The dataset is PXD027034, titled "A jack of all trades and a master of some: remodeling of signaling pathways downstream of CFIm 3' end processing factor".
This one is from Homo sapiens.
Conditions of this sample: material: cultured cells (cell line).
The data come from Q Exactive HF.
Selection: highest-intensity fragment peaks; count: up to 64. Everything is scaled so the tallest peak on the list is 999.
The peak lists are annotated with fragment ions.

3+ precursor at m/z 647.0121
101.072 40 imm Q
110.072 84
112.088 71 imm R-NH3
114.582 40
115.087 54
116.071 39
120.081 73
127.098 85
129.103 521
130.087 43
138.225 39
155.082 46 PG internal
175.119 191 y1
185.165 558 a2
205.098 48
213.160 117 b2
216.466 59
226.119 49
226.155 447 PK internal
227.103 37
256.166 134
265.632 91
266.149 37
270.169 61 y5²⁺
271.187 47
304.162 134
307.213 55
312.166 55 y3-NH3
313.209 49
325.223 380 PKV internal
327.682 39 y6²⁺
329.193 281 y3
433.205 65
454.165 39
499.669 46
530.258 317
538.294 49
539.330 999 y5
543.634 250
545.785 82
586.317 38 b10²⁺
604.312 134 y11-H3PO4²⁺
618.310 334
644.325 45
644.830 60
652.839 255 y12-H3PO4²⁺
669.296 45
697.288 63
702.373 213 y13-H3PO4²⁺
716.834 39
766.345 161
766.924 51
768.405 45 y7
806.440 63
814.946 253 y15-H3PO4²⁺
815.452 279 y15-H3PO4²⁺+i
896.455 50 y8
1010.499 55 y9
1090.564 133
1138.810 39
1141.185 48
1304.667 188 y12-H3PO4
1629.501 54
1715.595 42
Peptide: VIPKVPS[Phospho]KNQNDPLPGR (99%)
Mods: phosphorylation on S7 | Molecular formula: C82H140N25O27P | Calculated mass: 1938.0088 Da | Measured neutral mass: 1938.014 Da | Order not shown by the fragments: V1-I2, P3-K8, P13-L14, P15-G16